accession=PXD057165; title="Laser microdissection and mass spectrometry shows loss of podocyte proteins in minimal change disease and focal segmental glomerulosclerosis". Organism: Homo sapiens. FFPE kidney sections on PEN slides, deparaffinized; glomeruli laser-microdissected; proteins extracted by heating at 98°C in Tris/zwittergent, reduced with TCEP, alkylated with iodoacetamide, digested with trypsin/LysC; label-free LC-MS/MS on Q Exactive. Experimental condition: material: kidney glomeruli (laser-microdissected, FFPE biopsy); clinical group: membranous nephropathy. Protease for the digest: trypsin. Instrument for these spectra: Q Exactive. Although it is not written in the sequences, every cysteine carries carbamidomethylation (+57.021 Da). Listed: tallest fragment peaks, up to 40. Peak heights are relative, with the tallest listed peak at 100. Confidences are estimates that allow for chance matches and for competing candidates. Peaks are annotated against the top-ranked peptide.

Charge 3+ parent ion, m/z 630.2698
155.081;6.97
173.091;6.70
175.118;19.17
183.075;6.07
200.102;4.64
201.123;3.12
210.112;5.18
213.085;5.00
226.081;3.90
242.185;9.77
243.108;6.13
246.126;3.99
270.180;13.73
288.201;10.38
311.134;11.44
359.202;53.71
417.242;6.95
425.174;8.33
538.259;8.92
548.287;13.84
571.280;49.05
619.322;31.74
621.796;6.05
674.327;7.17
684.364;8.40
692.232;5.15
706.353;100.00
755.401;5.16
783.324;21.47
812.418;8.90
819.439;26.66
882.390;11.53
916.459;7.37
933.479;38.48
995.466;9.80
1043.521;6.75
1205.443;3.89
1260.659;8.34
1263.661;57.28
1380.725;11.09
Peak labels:
175.118  y1
359.202  y3
571.280  y5
684.364  y6
692.232  b6
755.401  y7
812.418  y8
Best hit: FDGPCDPCQGALPDPSR
Posterior probability: 0.90
Not ruled out: none
Elemental formula: C78H117N23O28S2; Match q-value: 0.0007; Measured neutral mass: 1887.788 Da